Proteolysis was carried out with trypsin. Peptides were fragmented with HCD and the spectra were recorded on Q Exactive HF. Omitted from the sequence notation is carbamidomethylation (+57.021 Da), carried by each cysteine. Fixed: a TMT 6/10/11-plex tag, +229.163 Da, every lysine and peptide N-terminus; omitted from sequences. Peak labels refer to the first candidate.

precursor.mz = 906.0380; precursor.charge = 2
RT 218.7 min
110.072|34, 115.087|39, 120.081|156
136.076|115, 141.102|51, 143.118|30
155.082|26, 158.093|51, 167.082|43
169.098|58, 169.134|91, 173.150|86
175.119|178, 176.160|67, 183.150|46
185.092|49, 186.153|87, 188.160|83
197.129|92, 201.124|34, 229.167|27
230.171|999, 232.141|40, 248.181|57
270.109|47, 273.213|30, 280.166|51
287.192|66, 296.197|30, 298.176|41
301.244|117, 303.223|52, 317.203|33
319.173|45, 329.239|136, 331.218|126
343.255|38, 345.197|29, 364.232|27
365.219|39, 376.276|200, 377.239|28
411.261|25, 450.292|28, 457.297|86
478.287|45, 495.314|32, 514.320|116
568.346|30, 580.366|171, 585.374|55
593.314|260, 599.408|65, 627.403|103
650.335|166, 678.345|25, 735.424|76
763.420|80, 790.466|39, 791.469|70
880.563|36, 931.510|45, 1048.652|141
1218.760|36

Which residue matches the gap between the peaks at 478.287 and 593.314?
With a residue mass of 115.027, aspartate (D) matches the gap of 115.027.

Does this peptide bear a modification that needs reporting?
The answer is no.

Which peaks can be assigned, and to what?
175.119 y1, 585.374 y5, 880.563 y8, 1048.652 y10, 1218.760 y12, 331.218 b1, 478.287 b2, 593.314 b3, 650.335 b4, 763.420 b5, 931.510 b7, 158.093 y1-NH3, 568.346 y5-NH3, 303.223 a1, 450.292 a2, 735.424 a5, 280.166 internal PSI-H2O, 296.197 internal PVV, 298.176 internal PSI, 365.219 internal PAPV, 411.261 internal PSIL, 120.081 imm F, 230.171 tag ion

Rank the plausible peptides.
TFDGLPAPVVPSILR [firm]

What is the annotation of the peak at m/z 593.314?
m/z 593.314 is b3: the first 3 residues (TFD), charge 1+.